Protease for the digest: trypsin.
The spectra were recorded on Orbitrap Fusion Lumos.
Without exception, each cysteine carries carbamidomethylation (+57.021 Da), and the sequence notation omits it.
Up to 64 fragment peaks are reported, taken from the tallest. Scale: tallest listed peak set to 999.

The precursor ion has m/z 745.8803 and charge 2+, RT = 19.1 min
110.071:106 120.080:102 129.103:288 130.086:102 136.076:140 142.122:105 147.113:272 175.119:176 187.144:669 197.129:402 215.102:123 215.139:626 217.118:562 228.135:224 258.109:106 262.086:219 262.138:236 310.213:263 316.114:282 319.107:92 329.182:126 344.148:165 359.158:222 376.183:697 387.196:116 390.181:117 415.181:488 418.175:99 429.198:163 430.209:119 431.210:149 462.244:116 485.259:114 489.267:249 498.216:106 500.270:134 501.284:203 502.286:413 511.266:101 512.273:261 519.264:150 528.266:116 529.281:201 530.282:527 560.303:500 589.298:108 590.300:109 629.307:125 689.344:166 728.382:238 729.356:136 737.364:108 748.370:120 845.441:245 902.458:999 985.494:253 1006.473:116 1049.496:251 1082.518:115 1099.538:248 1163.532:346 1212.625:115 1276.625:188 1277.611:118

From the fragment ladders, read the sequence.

The precursor at m/z 745.8803 with charge 2+ has a neutral mass of 1489.746 Da.

Start at 19.018 (water plus a proton) and follow the y series from the C-terminus:
y1 147.113: +128.095 = K
y2 262.138: +115.025 = D
y3 376.183: +114.045 = N
y4 489.267: +113.084 = L/I
y5 560.303: +71.036 = A
y6 689.344: +129.041 = E
y ion 845.441: +156.097 = a mass that would fit R, or G + V
y ion 902.458: +57.017 = G
y ion 1049.496: +147.038 = M(+15.99)
y ion 1163.532: +114.036 = N
y ion 1276.625: +113.093 = L/I
How far from the last y ion to MH+? 214.13 = a mass that would fit L/I + T

Reading from the N-terminal end, the b series starts at a proton (1.007):
b2 215.139: +214.132 = a mass that would fit L/I + T
b ion 589.298: +374.159 = an unassigned stretch

Result: [214.132]LNM[Oxidation]G[156.097]EALNDK, incomplete where a mass is shown. Leu and Ile weigh the same, so both are written L.

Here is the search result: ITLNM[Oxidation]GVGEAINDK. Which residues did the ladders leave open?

214.132 = IT (calculated 214.132)
156.097 = VG (calculated 156.090)
Its calculated mass is 1489.745 Da, and the precursor gives 1489.746.

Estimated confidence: confident
What each peak is: 147.113 [y1 +K], 262.138 [y2 +D], 376.183 [y3 +N], 489.267 [y4 +I], 560.303 [y5 +A], 689.344 [y6 +E], 845.441 [y8 +VG], 902.458 [y9 +G], 1049.496 [y10 +M[Oxidation]], 1163.532 [y11 +N], 1276.625 [y12 +L], 215.139 [b2 +IT], 589.298 [b5 +LNM[Oxidation]], 129.103 [y1-H2O], 130.086 [y1-NH3], 359.158 [y3-NH3], 985.494 [y10-CH4SO], 1099.538 [y11-CH4SO], 1212.625 [y12-CH4SO], 197.129 [b2-H2O], 310.213 [b3-H2O], 187.144 [a2], 737.364 [p-NH3++], 228.135 [internal LN], 258.109 [internal GEA], 262.086 [internal NM[Oxidation]], 319.107 [internal NM[Oxidation]G], 329.182 [internal TLN], 418.175 [internal NM[Oxidation]GV]